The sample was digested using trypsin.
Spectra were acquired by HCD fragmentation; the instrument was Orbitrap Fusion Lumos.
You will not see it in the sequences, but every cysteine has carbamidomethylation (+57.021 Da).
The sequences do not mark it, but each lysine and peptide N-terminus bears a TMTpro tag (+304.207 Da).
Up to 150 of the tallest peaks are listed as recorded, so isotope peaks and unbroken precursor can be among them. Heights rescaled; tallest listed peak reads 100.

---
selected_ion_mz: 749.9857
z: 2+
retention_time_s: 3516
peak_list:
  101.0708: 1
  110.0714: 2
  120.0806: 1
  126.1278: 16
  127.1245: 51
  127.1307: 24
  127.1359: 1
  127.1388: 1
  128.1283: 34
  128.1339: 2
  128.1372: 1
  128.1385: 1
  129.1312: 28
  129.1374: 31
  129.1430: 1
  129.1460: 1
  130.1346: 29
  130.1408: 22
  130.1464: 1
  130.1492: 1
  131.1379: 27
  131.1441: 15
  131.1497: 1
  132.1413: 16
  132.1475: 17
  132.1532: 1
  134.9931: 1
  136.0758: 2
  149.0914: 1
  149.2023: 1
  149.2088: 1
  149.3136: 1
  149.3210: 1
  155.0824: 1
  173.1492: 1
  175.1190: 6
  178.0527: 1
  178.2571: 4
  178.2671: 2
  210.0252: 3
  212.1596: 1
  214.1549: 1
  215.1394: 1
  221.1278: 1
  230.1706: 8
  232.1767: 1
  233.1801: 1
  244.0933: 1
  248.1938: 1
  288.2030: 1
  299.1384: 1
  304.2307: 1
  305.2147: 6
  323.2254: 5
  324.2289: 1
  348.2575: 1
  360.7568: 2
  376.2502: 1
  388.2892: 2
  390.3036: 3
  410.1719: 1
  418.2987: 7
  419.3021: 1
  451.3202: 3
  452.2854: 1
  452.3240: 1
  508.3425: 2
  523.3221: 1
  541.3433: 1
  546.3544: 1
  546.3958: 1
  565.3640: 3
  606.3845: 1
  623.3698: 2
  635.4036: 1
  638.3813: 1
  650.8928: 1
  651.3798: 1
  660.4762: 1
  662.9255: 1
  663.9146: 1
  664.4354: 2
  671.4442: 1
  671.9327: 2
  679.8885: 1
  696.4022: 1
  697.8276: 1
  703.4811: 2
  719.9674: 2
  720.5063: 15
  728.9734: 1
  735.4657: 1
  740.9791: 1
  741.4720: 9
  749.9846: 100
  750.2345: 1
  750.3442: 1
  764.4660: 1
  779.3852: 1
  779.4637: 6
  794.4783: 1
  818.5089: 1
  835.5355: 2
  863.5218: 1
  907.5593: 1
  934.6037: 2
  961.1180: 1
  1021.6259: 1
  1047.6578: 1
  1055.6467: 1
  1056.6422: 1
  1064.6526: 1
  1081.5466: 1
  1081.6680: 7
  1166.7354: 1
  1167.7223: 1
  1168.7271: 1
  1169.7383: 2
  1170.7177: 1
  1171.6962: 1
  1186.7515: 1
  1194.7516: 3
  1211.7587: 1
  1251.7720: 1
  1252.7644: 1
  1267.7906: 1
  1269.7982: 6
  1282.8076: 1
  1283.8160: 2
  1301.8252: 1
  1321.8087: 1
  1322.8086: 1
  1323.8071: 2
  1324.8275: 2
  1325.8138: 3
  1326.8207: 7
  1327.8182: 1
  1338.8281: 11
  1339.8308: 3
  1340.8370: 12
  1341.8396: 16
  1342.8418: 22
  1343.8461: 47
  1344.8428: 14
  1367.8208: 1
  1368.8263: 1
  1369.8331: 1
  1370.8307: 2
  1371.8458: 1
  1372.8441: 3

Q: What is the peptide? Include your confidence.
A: LFVDKIR
Probability: 99%
Competing matches: none

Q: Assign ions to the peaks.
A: 120.0806 = Imm-F, 126.1278 = reporter, 127.1245 = reporter, 127.1307 = reporter, 127.1359 = reporter, 127.1388 = reporter, 128.1283 = reporter, 128.1339 = reporter, 128.1372 = reporter, 128.1385 = reporter, 129.1312 = reporter, 129.1374 = reporter, 129.1430 = reporter, 129.1460 = reporter, 130.1346 = reporter, 130.1408 = reporter, 130.1464 = reporter, 131.1379 = reporter, 131.1441 = reporter, 131.1497 = reporter, 132.1413 = reporter, 132.1475 = reporter, 132.1532 = reporter, 175.1190 = y1, 288.2030 = y2, 305.2147 = whole tag, 390.3036 = a1, 418.2987 = b1, 419.3021 = b1 M+1, 541.3433 = y6²⁺, 565.3640 = b2, 606.3845 = b5²⁺, 662.9255 = b6²⁺, 664.4354 = b3, 703.4811 = y3-NH3, 720.5063 = y3, 740.9791 = p-H2O²⁺, 741.4720 = p-NH3²⁺, 749.9846 = p²⁺, 779.4637 = b4, 794.4783 = internal-FVDK, 818.5089 = y4-NH3, 835.5355 = y4, 934.6037 = y5, 1064.6526 = y6-NH3, 1081.6680 = y6, 1194.7516 = b5-NH3, 1211.7587 = b5

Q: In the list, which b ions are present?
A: b1, b2, b3, b4, b5 and b6.

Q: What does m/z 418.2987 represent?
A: The ion at m/z 418.2987 is b1, corresponding to the first residue (L), charge 1+.